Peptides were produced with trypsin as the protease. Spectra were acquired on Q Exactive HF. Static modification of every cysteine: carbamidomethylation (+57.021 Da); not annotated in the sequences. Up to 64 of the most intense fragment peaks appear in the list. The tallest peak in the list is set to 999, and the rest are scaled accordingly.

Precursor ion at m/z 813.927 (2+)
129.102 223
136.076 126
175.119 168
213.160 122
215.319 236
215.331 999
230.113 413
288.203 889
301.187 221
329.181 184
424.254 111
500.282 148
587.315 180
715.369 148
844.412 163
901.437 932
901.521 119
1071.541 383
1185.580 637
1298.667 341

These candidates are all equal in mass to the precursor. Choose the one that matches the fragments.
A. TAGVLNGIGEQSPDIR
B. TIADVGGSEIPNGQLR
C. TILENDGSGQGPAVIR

A
Matched b and y ions per candidate: 12 for A, 3 for B and 2 for C.

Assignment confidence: 99%
Matched peaks:
y8 901.437
y2 288.203
y11 1185.580
b3 230.113
y10 1071.541
y12 1298.667
a4 301.187
b4 329.181
y5 587.315
y1 175.119
y7 844.412
y4 500.282
y6 715.369
int. VL 213.160
b5-H2O 424.254